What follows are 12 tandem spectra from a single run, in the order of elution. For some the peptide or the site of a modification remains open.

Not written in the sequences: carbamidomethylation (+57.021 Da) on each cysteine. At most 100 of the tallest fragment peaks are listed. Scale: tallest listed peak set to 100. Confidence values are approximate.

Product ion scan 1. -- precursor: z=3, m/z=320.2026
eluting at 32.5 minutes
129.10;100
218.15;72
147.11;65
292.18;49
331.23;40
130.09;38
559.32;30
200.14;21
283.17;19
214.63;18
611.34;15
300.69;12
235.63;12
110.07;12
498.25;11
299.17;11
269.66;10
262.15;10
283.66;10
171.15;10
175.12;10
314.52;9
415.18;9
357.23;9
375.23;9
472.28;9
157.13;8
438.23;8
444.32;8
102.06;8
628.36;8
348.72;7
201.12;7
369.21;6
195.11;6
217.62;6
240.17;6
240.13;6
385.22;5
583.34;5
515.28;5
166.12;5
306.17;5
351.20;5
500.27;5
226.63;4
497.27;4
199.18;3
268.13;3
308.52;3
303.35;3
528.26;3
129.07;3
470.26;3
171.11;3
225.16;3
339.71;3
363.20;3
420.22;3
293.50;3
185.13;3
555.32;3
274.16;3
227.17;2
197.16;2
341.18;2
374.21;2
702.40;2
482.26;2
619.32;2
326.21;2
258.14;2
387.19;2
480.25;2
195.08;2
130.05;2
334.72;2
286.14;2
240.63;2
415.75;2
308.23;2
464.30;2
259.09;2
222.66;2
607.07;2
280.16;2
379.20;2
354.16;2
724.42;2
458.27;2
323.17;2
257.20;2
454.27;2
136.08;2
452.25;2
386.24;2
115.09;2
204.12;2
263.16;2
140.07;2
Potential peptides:
1) KKEELLAK, 99%
What each peak is:
147.11,y1
218.15,y2
331.23,y3
166.12,y3^2
444.32,y4
222.66,y4^2
702.40,y6
415.75,y7^2
257.20,b2
129.10,b2^2
386.24,b3
515.28,b4
258.14,b4^2
628.36,b5
130.09,y1-NH3
200.14,y2-H2O
201.12,y2-NH3
240.17,b2-NH3
369.21,b3-NH3
497.27,b4-H2O
498.25,b4-NH3
611.34,b5-NH3
306.17,b5-NH3^2
724.42,b6-NH3
314.52,precursor-NH3^3
157.13,int(LA-CO)
185.13,int(LA)
199.18,int(LL-CO)
227.17,int(LL)
259.09,int(EE)
387.19,int(KEE)
500.27,int(KEEL)
102.06,imm(E)

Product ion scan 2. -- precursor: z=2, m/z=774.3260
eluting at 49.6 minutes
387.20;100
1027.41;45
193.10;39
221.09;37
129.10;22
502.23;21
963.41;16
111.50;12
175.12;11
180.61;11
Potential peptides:
1) GYATQSQM(ox)YDPDR, 90%
What each peak is:
175.12,y1
387.20,y3
502.23,y4
1027.41,y8
221.09,b2
963.41,y8-CH4SO
193.10,a2

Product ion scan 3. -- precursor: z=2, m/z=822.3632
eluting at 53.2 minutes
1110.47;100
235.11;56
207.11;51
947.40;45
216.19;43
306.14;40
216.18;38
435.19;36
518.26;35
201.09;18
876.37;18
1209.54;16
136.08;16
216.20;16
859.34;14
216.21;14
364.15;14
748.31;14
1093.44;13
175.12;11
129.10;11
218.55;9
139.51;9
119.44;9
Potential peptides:
1) AYAEVYAQDDNQEK, 99%
What each peak is:
518.26,y4
748.31,y6
876.37,y7
947.40,y8
1110.47,y9
1209.54,y10
235.11,b2
306.14,b3
435.19,b4
129.10,y1-H2O
859.34,y7-NH3
1093.44,y9-NH3
207.11,a2
201.09,int(AE)
364.15,int(YAE)
136.08,imm(Y)

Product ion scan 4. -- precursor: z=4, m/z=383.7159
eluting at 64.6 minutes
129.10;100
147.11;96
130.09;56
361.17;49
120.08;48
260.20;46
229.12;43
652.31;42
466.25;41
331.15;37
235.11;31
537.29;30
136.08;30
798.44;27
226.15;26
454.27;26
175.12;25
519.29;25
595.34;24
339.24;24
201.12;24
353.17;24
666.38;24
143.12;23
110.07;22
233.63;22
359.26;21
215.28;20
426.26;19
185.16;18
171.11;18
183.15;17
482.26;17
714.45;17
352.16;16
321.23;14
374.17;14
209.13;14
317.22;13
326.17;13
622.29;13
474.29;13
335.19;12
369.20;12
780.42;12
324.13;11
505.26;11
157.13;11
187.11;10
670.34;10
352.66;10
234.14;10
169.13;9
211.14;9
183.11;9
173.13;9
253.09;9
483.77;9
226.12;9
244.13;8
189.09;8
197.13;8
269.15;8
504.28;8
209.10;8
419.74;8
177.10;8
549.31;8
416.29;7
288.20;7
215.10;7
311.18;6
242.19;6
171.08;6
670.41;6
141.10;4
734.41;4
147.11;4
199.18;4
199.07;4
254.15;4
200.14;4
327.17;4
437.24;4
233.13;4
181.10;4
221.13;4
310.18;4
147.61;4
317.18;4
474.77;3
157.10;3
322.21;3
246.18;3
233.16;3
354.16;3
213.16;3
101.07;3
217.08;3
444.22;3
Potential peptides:
1) KPIDTDKM(ox)IDVLK, 99%
What each peak is:
147.11,y1
260.20,y2
359.26,y3
474.29,y4
734.41,y6
226.15,b2
339.24,b3
454.27,b4
670.34,b6
798.44,b7
129.10,y1-H2O
130.09,y1-NH3
242.19,y2-H2O
670.41,y6-CH4SO
209.13,b2-NH3
321.23,b3-H2O
322.21,b3-NH3
437.24,b4-NH3
780.42,b7-H2O
326.17,int(PID)

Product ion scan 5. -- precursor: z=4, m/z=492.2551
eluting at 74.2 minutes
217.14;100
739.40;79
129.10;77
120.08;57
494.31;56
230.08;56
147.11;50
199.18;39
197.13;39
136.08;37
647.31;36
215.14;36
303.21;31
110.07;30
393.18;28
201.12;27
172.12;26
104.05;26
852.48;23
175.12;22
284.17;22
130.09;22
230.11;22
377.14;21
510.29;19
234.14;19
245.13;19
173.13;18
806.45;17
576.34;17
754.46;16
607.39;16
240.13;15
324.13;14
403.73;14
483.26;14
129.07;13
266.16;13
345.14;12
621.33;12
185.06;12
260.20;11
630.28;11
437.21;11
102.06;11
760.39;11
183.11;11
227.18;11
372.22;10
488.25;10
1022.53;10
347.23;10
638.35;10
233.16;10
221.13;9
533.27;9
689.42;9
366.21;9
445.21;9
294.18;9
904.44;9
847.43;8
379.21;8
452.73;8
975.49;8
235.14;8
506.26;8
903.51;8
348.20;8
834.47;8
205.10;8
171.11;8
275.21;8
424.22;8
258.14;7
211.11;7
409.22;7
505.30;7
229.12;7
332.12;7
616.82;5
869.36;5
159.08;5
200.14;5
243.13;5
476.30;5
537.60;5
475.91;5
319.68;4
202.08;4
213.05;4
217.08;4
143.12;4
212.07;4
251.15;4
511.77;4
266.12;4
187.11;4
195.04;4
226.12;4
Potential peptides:
1) ELLGEHIAQAGSLNDDKR, 99%
What each peak is:
175.12,y1
303.21,y2
533.27,y4
647.31,y5
760.39,y6
847.43,y7
424.22,y7^2
904.44,y8
452.73,y8^2
975.49,y9
488.25,y9^2
537.60,y15^3
243.13,b2
630.28,y5-NH3
102.06,a1
215.14,a2
110.07,imm(H)

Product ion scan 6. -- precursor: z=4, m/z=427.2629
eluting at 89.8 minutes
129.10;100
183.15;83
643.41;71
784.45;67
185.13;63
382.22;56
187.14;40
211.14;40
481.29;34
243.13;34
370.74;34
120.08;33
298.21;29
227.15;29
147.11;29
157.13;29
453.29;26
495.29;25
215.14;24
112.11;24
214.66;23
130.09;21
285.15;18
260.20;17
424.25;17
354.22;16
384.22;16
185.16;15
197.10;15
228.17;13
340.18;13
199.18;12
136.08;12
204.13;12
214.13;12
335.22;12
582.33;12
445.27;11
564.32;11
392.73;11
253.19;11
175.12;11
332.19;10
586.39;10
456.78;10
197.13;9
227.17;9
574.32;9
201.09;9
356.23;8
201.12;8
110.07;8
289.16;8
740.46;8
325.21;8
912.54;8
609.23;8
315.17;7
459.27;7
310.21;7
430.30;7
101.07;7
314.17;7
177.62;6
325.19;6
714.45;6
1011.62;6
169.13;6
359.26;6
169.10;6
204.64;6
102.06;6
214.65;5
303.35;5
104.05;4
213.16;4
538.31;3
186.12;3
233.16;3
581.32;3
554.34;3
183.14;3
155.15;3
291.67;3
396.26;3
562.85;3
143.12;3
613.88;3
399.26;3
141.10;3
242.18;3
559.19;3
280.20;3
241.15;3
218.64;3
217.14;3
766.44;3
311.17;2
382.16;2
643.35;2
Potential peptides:
1) GRPAVTIVKPLEIQGK, 99%
What each peak is:
147.11,y1
204.13,y2
332.19,y3
445.27,y4
574.32,y5
784.45,y7
392.73,y7^2
912.54,y8
456.78,y8^2
1011.62,y9
562.85,y10^2
214.13,b2
382.22,b4
481.29,b5
241.15,b5^2
582.33,b6
291.67,b6^2
129.10,y1-H2O
130.09,y1-NH3
186.12,y2-H2O
315.17,y3-NH3
766.44,y7-H2O
554.34,y10-NH3^2
197.10,b2-NH3
564.32,b6-H2O
354.22,a4
453.29,a5
340.18,int(PLE)
581.32,int(PLEIQ)
101.07,imm(Q)
102.06,imm(E)

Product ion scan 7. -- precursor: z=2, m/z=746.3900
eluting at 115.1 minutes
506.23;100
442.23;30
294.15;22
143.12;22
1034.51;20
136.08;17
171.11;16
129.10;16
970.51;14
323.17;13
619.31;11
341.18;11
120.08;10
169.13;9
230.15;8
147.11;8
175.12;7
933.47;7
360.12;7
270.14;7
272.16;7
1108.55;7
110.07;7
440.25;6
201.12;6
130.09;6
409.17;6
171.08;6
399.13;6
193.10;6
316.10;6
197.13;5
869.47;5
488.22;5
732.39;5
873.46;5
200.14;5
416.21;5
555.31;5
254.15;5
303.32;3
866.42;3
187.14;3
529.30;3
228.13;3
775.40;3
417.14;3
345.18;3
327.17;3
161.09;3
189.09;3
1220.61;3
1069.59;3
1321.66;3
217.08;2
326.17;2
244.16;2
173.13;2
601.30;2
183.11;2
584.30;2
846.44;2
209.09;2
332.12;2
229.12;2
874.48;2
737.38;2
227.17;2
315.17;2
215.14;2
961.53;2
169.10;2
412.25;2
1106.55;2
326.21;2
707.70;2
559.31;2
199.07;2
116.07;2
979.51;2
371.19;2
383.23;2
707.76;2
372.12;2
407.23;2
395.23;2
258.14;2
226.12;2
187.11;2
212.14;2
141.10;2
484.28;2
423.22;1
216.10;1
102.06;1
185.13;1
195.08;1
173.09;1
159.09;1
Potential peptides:
1) GITSVTSNLLPDM(ox)K, 99%
What each peak is:
147.11,y1
294.15,y2
409.17,y3
506.23,y4
619.31,y5
732.39,y6
846.44,y7
933.47,y8
1034.51,y9
1220.61,y11
1321.66,y12
171.11,b2
272.16,b3
559.31,b6
873.46,b9
129.10,y1-H2O
130.09,y1-NH3
230.15,y2-CH4SO
345.18,y3-CH4SO
442.23,y4-CH4SO
488.22,y4-H2O
555.31,y5-CH4SO
601.30,y5-H2O
869.47,y8-CH4SO
970.51,y9-CH4SO
1069.59,y10-CH4SO
254.15,b3-H2O
341.18,b4-H2O
440.25,b5-H2O
143.12,a2
244.16,a3
737.38,precursor-H2O^2
161.09,int(TS-CO)
169.10,int(SV-H2O)
171.08,int(TS-H2O)
173.13,int(VT-CO)
183.11,int(VT-H2O)
187.11,int(SV)
187.14,int(IT-CO)
189.09,int(TS)
197.13,int(IT-H2O)
200.14,int(NL-CO)
201.12,int(VT)
215.14,int(IT)
227.17,int(LL)
228.13,int(NL)
315.17,int(SNL)
326.17,int(LPD)
360.12,int(PDM(ox))
416.21,int(TSNL)

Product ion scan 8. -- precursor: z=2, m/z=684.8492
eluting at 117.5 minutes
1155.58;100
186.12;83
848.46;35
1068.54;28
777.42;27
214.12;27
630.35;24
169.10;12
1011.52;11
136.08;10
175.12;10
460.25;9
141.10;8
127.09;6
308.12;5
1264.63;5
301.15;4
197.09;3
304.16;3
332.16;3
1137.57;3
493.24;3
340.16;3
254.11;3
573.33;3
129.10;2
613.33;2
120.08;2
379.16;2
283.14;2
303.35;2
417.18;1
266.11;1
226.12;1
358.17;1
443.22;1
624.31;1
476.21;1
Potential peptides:
1) NVSGYAFGLGVER, 99%
What each peak is:
175.12,y1
304.16,y2
460.25,y4
573.33,y5
630.35,y6
777.42,y7
848.46,y8
1011.52,y9
1068.54,y10
1155.58,y11
214.12,b2
301.15,b3
358.17,b4
443.22,y4-NH3
613.33,y6-NH3
1137.57,y11-H2O
197.09,b2-NH3
283.14,b3-H2O
340.16,b4-H2O
186.12,a2
308.12,int(SGY)
379.16,int(SGYA)
120.08,imm(F)
136.08,imm(Y)

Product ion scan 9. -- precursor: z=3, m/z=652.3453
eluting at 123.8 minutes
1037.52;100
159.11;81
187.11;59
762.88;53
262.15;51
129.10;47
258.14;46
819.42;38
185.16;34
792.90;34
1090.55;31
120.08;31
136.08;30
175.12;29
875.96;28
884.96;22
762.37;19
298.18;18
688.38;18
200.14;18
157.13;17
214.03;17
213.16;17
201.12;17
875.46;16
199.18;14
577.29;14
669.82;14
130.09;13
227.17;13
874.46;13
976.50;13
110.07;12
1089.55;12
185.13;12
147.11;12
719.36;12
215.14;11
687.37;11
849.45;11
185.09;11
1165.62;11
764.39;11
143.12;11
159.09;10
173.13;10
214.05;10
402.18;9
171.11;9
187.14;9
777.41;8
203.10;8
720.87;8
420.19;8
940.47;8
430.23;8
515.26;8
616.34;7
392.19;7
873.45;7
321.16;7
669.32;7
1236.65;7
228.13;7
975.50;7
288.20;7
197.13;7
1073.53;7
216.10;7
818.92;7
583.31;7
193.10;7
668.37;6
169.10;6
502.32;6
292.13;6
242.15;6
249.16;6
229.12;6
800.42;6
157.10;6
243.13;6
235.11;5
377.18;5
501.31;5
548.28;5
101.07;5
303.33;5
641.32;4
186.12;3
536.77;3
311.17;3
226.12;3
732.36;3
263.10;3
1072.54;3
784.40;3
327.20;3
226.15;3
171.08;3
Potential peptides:
1) SVALGSGFAKPYSLSIDSR, 99%
What each peak is:
175.12,y1
262.15,y2
377.18,y3
577.29,y5
777.41,y7
940.47,y8
1037.52,y9
1165.62,y10
583.31,y10^2
1236.65,y11
720.87,y13^2
764.39,y14^2
792.90,y15^2
849.45,y16^2
884.96,y17^2
187.11,b2
258.14,b3
875.96,y17-H2O^2
169.10,b2-H2O
159.11,a2
143.12,int(VA-CO)
157.13,int(AL-CO)
171.11,int(VA)
173.13,int(SL-CO)
185.13,int(AL)
200.14,int(AK)
201.12,int(SL)
226.15,int(KP)
229.12,int(ID)
242.15,int(ALG)
292.13,int(SGF)
120.08,imm(F)
136.08,imm(Y)

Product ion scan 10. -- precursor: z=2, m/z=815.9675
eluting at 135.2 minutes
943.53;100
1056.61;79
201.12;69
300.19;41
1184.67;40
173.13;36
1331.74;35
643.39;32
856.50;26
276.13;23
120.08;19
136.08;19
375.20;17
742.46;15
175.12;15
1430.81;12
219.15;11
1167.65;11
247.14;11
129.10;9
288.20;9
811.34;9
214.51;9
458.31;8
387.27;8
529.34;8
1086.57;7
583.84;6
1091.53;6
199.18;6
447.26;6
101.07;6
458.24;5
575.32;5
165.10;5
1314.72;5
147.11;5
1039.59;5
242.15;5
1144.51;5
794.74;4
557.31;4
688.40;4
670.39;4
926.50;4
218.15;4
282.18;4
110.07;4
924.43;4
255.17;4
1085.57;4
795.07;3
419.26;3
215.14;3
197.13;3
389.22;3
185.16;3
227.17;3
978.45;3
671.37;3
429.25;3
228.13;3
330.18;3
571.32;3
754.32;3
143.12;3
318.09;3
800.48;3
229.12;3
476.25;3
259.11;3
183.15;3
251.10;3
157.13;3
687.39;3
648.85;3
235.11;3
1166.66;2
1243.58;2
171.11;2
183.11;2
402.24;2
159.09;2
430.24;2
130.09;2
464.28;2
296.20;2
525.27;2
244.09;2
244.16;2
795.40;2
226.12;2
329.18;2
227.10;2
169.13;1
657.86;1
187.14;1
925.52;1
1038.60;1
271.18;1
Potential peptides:
1) TVVFQLSNVNAAVIR, 99%
What each peak is:
175.12,y1
288.20,y2
387.27,y3
458.31,y4
529.34,y5
643.39,y6
742.46,y7
856.50,y8
943.53,y9
1056.61,y10
1184.67,y11
1331.74,y12
1430.81,y13
201.12,b2
300.19,b3
447.26,b4
575.32,b5
688.40,b6
271.18,y2-NH3
925.52,y9-H2O
926.50,y9-NH3
1038.60,y10-H2O
1039.59,y10-NH3
1166.66,y11-H2O
1167.65,y11-NH3
583.84,y11-H2O^2
1314.72,y12-NH3
657.86,y12-NH3^2
183.11,b2-H2O
282.18,b3-H2O
429.25,b4-H2O
557.31,b5-H2O
670.39,b6-H2O
671.37,b6-NH3
1085.57,b10-NH3
173.13,a2
419.26,a4
143.12,int(AV-CO)
171.11,int(AV)
219.15,int(VF-CO)
242.15,int(QL)
247.14,int(VF)
276.13,int(FQ)
329.18,int(QLS)
375.20,int(VFQ)
389.22,int(FQL)
476.25,int(FQLS)
101.07,imm(Q)
120.08,imm(F)

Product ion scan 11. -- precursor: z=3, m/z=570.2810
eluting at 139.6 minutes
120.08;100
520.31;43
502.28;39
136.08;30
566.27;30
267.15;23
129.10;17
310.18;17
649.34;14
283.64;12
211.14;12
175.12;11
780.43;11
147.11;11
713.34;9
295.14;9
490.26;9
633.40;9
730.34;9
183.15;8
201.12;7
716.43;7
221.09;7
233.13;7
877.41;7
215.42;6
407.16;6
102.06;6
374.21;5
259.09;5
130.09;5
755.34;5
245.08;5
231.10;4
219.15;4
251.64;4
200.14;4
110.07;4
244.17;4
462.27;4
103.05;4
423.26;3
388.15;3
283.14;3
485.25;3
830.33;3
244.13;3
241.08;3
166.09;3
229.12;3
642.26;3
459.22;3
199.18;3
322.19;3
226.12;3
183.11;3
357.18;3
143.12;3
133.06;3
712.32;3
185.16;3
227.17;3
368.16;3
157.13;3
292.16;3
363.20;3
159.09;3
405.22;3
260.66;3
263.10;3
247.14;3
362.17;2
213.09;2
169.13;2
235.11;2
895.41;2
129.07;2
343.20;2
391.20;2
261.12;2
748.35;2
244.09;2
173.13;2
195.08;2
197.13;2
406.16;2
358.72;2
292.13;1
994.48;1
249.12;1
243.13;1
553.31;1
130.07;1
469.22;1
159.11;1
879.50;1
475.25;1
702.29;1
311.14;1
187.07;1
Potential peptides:
1) FFYGADEVM(ox)IPLYK, 99%
What each peak is:
147.11,y1
310.18,y2
423.26,y3
520.31,y4
260.66,y4^2
633.40,y5
780.43,y6
879.50,y7
295.14,b2
830.33,b7
129.10,y1-H2O
130.09,y1-NH3
292.16,y2-H2O
716.43,y6-CH4SO
267.15,a2
129.07,int(GA)
183.15,int(IP-CO)
187.07,int(AD)
201.12,int(EV-CO)
211.14,int(IP)
221.09,int(YG)
229.12,int(EV)
233.13,int(M(ox)I-CO)
244.09,int(GAD)
245.08,int(DE)
261.12,int(M(ox)I)
283.14,int(FY-CO)
292.13,int(YGA)
311.14,int(FY)
368.16,int(FYG)
374.21,int(PLY)
407.16,int(YGAD)
102.06,imm(E)
120.08,imm(F)
136.08,imm(Y)

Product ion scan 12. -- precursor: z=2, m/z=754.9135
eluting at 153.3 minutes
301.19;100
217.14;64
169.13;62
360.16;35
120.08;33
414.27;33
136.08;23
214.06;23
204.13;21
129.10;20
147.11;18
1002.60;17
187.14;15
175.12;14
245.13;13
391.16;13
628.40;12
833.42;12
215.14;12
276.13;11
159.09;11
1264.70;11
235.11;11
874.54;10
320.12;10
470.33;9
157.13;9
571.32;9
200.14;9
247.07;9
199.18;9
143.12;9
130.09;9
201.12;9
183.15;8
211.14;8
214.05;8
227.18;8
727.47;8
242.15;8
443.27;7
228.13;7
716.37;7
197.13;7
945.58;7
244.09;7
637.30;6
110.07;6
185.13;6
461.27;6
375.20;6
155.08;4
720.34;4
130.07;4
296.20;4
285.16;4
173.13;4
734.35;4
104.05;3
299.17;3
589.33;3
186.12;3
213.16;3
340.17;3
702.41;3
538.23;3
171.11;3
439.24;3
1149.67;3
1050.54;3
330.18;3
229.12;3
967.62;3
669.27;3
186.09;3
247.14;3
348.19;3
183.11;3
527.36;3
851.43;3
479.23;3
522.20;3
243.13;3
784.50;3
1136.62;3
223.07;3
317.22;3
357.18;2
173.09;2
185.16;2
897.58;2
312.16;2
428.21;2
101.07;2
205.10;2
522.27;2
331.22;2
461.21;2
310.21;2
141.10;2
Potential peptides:
1) LMDFGAFVTILPGK, 50%
2) IMDFGAFVTILPGK, 50%
Leucine and isoleucine cannot be told apart here.
What each peak is, taking the likeliest candidate:
147.11,y1
204.13,y2
301.19,y3
414.27,y4
527.36,y5
628.40,y6
727.47,y7
874.54,y8
945.58,y9
1002.60,y10
1149.67,y11
1264.70,y12
245.13,b2
360.16,b3
129.10,y1-H2O
130.09,y1-NH3
186.12,y2-H2O
217.14,a2
155.08,int(PG)
173.13,int(VT-CO)
183.11,int(VT-H2O)
183.15,int(LP-CO)
187.14,int(TI-CO)
197.13,int(TI-H2O)
199.18,int(IL-CO)
201.12,int(VT)
205.10,int(FG)
211.14,int(LP)
215.14,int(TI)
227.18,int(IL)
247.07,int(MD)
247.14,int(FV)
276.13,int(FGA)
320.12,int(DFG)
330.18,int(FVT-H2O)
348.19,int(FVT)
375.20,int(GAFV)
391.16,int(DFGA)
461.27,int(FVTI)
104.05,imm(M)
120.08,imm(F)

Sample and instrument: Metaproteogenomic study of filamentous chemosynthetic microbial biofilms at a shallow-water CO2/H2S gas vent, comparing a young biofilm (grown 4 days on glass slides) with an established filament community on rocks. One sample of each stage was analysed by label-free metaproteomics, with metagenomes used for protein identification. Experimental condition: organism: microbial mat metagenome (Epsilon- and Gammaproteobacteria); material: filamentous microbial biofilm; setting: shallow-water marine gas vent, about 3 m depth; extract: total protein, Laemmli buffer and urea, in-gel trypsin digest; method: label-free nanoLC-MS/MS, C18, Q Exactive HF, data-dependent acquisition. Digestion: trypsin.